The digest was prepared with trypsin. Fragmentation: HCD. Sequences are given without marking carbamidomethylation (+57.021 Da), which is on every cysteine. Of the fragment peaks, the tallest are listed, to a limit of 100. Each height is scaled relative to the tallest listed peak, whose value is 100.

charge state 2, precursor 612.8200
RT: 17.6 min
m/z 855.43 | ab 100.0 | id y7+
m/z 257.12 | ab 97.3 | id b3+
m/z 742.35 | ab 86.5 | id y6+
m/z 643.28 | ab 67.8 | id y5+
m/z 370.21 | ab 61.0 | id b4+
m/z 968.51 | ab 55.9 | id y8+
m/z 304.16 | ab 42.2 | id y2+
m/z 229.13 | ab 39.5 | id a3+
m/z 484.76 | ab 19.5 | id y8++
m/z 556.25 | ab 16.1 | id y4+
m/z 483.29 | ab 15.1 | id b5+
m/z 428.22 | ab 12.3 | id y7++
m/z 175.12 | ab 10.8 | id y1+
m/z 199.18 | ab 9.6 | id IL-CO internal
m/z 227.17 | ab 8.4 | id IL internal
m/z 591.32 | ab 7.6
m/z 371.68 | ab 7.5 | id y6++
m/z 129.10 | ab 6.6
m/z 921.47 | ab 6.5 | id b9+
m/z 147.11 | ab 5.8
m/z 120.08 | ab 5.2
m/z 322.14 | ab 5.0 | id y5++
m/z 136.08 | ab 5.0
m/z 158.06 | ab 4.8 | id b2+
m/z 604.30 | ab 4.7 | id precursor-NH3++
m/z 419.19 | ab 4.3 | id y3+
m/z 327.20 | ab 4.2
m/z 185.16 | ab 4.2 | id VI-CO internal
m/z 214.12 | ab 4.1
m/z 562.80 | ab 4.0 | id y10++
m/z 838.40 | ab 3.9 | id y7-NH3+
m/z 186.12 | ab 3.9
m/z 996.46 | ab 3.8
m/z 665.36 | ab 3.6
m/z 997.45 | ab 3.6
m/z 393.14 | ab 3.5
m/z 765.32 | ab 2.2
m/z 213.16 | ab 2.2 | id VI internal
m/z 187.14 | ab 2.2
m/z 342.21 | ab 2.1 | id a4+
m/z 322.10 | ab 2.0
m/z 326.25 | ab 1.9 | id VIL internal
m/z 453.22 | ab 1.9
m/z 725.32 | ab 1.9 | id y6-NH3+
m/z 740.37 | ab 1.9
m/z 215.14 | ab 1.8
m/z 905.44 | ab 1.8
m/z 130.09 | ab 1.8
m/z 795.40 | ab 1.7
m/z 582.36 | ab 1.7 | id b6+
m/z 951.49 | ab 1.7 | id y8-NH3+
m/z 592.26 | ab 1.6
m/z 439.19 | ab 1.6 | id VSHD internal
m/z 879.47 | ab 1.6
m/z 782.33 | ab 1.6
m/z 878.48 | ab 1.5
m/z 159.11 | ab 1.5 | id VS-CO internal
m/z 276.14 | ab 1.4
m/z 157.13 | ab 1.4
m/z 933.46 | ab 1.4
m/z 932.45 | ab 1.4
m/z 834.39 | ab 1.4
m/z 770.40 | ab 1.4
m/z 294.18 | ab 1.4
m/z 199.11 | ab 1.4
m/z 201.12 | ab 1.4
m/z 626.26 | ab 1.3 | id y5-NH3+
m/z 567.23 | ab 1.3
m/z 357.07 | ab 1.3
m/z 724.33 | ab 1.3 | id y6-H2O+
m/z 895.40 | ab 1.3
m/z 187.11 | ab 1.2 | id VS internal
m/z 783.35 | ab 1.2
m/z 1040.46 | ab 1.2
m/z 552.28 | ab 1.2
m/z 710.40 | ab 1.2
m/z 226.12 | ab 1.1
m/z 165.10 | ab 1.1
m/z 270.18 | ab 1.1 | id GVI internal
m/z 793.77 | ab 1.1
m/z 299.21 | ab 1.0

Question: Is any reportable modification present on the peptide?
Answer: Yes - carbamylation on the N-terminus.

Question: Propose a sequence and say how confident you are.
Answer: [Carbamyl]-GGVILVSHDER
Posterior probability: 99%

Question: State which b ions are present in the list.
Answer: b2, b3, b4, b5, b6 and b9.

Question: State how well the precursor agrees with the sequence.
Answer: The mass error is -0.3 ppm, as the calculated m/z is 612.8202.